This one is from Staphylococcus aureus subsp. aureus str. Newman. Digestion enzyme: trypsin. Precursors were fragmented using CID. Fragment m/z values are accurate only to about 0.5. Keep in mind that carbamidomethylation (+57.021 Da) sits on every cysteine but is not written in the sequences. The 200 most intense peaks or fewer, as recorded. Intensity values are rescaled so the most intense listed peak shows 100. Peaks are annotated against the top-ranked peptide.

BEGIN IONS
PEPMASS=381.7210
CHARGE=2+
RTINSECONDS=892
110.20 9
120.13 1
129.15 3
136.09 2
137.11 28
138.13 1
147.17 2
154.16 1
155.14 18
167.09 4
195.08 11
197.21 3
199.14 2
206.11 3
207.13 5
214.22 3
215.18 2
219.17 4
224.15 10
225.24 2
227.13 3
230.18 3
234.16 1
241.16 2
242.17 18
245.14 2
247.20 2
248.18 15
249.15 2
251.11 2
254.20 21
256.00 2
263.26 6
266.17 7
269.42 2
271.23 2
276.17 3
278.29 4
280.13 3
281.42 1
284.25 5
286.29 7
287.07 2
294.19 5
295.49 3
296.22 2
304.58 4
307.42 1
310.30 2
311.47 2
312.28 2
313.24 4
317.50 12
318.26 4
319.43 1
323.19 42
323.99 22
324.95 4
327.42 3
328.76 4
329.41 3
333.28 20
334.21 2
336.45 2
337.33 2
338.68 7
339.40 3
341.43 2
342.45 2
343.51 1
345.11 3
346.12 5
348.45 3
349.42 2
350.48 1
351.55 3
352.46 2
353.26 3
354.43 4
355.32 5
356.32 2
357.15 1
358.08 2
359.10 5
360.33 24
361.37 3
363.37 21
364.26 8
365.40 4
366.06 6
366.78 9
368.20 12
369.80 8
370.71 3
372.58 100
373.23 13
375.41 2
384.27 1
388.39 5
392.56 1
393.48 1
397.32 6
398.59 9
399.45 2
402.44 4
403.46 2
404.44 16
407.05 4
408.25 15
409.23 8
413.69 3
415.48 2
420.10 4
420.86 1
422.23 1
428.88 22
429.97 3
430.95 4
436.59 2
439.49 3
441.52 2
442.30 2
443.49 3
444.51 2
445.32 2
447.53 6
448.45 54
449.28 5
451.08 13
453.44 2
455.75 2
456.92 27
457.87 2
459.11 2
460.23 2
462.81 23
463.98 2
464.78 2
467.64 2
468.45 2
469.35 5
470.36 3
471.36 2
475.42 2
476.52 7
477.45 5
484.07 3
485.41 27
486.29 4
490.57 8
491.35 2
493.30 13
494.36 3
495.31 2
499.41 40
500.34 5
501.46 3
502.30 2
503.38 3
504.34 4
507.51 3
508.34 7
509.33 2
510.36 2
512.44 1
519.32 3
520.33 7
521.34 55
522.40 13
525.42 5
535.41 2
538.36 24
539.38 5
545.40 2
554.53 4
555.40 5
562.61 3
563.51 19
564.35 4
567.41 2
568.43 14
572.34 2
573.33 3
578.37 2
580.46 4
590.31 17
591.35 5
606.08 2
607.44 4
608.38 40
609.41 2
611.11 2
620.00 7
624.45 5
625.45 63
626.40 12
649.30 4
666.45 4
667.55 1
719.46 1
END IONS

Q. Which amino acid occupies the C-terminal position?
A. K, lysine.

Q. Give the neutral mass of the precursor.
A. It comes to 761.427 Da, via (m/z − 1.00728) × 2.

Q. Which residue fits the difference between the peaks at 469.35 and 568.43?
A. Between the peaks lies a gap of 99.08, matching valine (V), for which the residue mass is 99.07.

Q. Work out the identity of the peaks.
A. 155.14 y1 +K[Label:13C(6)15N(2)]; 242.17 y2 +S; 355.32 y3 +I; 469.35 y4 +N; 568.43 y5 +V; 625.45 y6 +G; 195.08 b2 +HG; 294.19 b3 +V; 408.25 b4 +N; 521.34 b5 +I; 608.38 b6 +S; 137.11 y1-H2O; 224.15 y2-H2O; 607.44 y6-H2O; 276.17 b3-H2O; 504.34 b5-NH3; 590.31 b6-H2O; 167.09 a2; 266.17 a3; 493.30 a5; 372.58 parent-H2O++; 522.40 b5 isotope; 609.41 b6 isotope; 626.40 y6 isotope

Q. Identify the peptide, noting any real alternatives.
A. HGVNISK[Label:13C(6)15N(2)], 0.99

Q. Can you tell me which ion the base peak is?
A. Identity of m/z 372.58: parent-H2O++ - the whole peptide after loss of water.

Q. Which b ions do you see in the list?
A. b2, b3, b4, b5 and b6.

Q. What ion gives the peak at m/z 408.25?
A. Peak m/z 408.25 -> b4: the first 4 residues (HGVN), charge 1+.

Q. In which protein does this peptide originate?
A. Uncharacterized protein (NWMN_1430, A0A0H3KGP0), residues 79 to 85.